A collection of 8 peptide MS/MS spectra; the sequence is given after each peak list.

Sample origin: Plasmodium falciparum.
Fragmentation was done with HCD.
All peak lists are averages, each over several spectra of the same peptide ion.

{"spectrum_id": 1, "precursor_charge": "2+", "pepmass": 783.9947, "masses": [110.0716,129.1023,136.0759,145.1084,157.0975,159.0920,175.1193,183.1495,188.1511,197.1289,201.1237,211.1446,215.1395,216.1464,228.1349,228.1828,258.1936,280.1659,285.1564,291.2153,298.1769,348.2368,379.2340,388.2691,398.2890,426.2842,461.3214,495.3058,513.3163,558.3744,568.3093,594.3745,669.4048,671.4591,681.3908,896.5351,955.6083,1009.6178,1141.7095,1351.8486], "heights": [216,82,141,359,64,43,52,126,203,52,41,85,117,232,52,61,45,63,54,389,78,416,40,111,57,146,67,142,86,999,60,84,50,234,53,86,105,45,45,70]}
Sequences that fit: {"[iTRAQ4plex]-APLSVGNILPIGK[iTRAQ4plex]": 0.99}
Formula: C67[13C]6H127N17[15N]2O18 | Bonds covered: 10 of 12
Annotated peaks:
291.22 y1
348.24 y2
461.32 y3
558.37 y4
671.46 y5
955.61 y8
1141.71 y10
1351.85 y12
216.15 b1
426.28 b3
513.32 b4
669.40 b6
896.54 b8
1009.62 b9
495.31 b4-H2O
594.37 b5-H2O
188.15 a1
398.29 a3
129.10 int(VG-CO)
157.10 int(VG)
183.15 int(PL-CO)
201.12 int(LS)
211.14 int(PL)
228.13 int(NI)
280.17 int(PLS-H2O)
285.16 int(GNI)
298.18 int(PLS)
568.31 int(PLSVGN)
145.11 tag ion

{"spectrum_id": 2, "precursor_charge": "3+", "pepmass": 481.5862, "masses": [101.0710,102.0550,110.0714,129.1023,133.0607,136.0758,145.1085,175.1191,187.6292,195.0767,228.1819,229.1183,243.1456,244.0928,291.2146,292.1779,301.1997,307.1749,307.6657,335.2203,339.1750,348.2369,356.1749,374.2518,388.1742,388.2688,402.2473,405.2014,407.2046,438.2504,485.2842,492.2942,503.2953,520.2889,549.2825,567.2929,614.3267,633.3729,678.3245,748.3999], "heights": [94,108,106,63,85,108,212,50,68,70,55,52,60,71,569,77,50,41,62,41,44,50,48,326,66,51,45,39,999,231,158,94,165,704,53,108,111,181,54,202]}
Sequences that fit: {"[iTRAQ4plex]-FDILDQEM[Oxidation]K[iTRAQ4plex]": 0.99}
Formula: C58[13C]6H103N13[15N]2O20S | Bonds covered: 8 of 8
Annotated peaks:
291.21 y1
438.25 y2
567.29 y3
292.18 b1
407.20 b2
520.29 b3
633.37 b4
748.40 b5
374.25 y2-CH4SO
503.30 y3-CH4SO
549.28 y3-H2O
678.32 y4-NH3
339.18 y4-H2O^2
492.29 a3
229.12 int(DI)
244.09 int(DQ)
101.07 imm Q
102.06 imm E
145.11 tag ion

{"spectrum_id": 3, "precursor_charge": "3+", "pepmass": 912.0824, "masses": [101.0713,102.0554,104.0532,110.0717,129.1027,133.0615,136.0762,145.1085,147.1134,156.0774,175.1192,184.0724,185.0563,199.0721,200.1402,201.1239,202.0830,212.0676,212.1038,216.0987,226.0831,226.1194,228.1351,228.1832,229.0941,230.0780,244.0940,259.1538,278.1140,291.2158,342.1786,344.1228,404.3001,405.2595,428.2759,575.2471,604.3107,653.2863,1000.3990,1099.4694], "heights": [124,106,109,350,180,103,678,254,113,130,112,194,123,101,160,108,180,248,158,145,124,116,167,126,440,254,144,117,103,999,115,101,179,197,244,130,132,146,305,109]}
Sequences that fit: {"[iTRAQ4plex]-FSNC[Carbamidomethyl]MTDVYNNDSGEDISIHK[iTRAQ4plex]": 0.90}
Formula: C109[13C]6H176N30[15N]2O41S2 | Bonds covered: 5 of 20
Annotated peaks:
291.22 y1
428.28 y2
653.29 b4
1000.40 b7
1099.47 b8
344.12 int(NND)
102.06 imm E
104.05 imm M
110.07 imm H
136.08 imm Y
145.11 tag ion

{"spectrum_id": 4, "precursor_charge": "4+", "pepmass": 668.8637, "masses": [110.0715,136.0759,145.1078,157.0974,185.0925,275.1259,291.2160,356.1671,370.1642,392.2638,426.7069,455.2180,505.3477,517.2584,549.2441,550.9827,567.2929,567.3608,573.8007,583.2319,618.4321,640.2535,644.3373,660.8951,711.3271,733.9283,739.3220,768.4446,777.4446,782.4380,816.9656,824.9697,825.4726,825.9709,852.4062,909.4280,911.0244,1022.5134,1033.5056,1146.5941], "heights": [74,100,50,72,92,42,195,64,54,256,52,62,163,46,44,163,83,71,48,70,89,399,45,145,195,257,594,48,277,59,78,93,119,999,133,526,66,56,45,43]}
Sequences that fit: {"[iTRAQ4plex]-DYC[Carbamidomethyl]GVLGLPSFGEK[iTRAQ4plex]NELLTK[iTRAQ4plex]": 0.99}
Formula: C112[13C]9H194N27[15N]3O35S | Bonds covered: 13 of 19
Annotated peaks:
291.22 y1
392.26 y2
505.35 y3
618.43 y4
567.36 y7^2
733.93 y10^2
777.44 y11^2
825.97 y12^2
550.98 y12^3
911.02 y14^2
583.23 b3
640.25 b4
739.32 b5
852.41 b6
909.43 b7
1022.51 b8
768.44 y11-H2O^2
816.97 y12-H2O^2
711.33 a5
157.10 int(GV)
185.09 int(PS)
136.08 imm Y
145.11 tag ion

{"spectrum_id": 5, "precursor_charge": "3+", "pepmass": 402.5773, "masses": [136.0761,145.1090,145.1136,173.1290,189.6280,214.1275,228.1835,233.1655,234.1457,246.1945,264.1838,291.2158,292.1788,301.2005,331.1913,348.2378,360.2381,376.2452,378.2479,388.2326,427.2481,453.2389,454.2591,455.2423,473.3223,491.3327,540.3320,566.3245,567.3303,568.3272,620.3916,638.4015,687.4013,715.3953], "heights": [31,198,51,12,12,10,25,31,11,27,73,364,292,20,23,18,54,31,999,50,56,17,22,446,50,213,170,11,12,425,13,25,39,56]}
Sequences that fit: {"[iTRAQ4plex]-FYLFLSK[iTRAQ4plex]": 0.99}
Formula: C56[13C]6H92N10[15N]2O12 | Bonds covered: 6 of 6
Annotated peaks:
291.22 y1
378.25 y2
189.63 y2^2
491.33 y3
638.40 y4
376.25 y5^2
292.18 b1
455.24 b2
568.33 b3
715.40 b4
360.24 y2-H2O
473.32 y3-H2O
620.39 y4-H2O
264.18 a1
427.25 a2
540.33 a3
687.40 a4
136.08 imm Y
145.11 tag ion

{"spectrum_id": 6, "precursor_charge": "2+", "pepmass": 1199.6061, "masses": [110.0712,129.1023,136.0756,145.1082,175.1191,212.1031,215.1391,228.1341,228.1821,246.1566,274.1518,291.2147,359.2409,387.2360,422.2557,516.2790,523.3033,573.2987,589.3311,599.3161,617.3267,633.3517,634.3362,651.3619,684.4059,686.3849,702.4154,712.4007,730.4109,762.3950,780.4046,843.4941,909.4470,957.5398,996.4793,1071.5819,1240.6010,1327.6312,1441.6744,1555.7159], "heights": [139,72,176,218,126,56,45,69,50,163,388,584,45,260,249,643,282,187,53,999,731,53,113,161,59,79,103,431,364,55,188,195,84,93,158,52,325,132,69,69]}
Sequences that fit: {"[iTRAQ4plex]-ELETILNNSPFSEEQTMK[iTRAQ4plex]": 0.99}
Formula: C98[13C]6H168N24[15N]2O36S | Bonds covered: 16 of 17
Annotated peaks:
291.21 y1
422.26 y2
523.30 y3
651.36 y4
780.40 y5
909.45 y6
996.48 y7
1240.60 y9
1327.63 y10
1441.67 y11
1555.72 y12
274.15 b1
387.24 b2
516.28 b3
617.33 b4
730.41 b5
843.49 b6
957.54 b7
1071.58 b8
633.35 y4-H2O
634.34 y4-NH3
762.40 y5-H2O
599.32 b4-H2O
712.40 b5-H2O
246.16 a1
359.24 a2
589.33 a4
702.42 a5
215.14 int(TI)
228.13 int(LN)
145.11 tag ion

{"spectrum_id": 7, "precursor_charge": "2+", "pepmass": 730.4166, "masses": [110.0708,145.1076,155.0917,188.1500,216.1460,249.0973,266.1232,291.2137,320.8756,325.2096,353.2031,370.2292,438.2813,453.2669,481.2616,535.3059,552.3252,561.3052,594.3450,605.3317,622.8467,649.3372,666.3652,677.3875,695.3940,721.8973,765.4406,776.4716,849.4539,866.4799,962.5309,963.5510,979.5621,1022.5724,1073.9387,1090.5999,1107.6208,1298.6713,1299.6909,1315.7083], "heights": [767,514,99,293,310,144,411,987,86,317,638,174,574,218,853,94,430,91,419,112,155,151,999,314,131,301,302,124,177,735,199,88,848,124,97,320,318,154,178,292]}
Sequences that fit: {"[iTRAQ4plex]-AHQLTVNNFK[iTRAQ4plex]": 0.99}
Formula: C60[13C]6H106N18[15N]2O17 | Bonds covered: 9 of 9
Annotated peaks:
291.21 y1
438.28 y2
552.33 y3
666.37 y4
765.44 y5
866.48 y6
979.56 y7
1107.62 y8
622.85 y9^2
216.15 b1
353.20 b2
481.26 b3
594.35 b4
695.39 b5
649.34 y4-NH3
849.45 y6-NH3
962.53 y7-NH3
1090.60 y8-NH3
677.39 b5-H2O
188.15 a1
325.21 a2
453.27 a3
721.90 precursor-NH3^2
266.12 int(HQ)
110.07 imm H
145.11 tag ion

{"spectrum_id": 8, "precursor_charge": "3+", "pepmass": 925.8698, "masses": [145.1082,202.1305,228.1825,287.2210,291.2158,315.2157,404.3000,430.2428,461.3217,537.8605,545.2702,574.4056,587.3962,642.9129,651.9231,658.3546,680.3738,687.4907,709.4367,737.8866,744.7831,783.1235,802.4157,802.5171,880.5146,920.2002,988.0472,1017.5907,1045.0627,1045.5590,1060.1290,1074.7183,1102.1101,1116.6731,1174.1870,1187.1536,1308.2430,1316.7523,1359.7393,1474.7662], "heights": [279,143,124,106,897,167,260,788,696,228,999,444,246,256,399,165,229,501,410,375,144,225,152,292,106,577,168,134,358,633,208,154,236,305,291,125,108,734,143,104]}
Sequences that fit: {"[iTRAQ4plex]-GLDDLSK[iTRAQ4plex]LNDDQVK[iTRAQ4plex]DILGLK[iTRAQ4plex]": 0.99}
Formula: C111[13C]12H211N29[15N]4O38 | Bonds covered: 16 of 19
Annotated peaks:
291.22 y1
404.30 y2
461.32 y3
574.41 y4
687.49 y5
802.52 y6
1074.72 y7
537.86 y7^2
587.40 y8^2
202.13 b1
315.22 b2
430.24 b3
545.27 b4
658.35 b5
1017.59 b7
1359.74 b10
680.37 b10^2
1474.77 b11
737.89 b11^2
1045.06 b15^2
642.91 y9-NH3^2
287.22 a2
920.20 precursor-NH3^3
145.11 tag ion
1045.56 b15^2 13C